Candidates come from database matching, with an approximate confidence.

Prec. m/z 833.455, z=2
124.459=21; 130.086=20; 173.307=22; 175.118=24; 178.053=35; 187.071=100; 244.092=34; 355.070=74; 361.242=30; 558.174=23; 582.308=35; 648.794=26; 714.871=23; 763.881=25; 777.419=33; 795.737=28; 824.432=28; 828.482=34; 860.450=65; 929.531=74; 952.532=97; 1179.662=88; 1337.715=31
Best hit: ISQSAGGIGLSIH(cam)NVR
Estimated confidence: possible
Runners-up: none
Observed mass: 1664.895 Da
Annotation:
952.532 → y8
1179.662 → y11
582.308 → y4
1337.715 → y13
175.118 → y1

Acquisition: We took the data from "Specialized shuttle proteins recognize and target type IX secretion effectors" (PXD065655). Taxon: Flavobacterium johnsoniae. Conditions of this sample: strain: CJ1827 (streptomycin-resistant derivative of ATCC 17061); material: cell lysate; medium: Casitone Yeast Extract (CYE); extract: anti-GFP co-immunoprecipitation after DSSO cross-linking. The peptides result from digestion with trypsin. Measured on Q Exactive Plus. Fragments with a clear isotope pattern were recalculated as singly charged ions.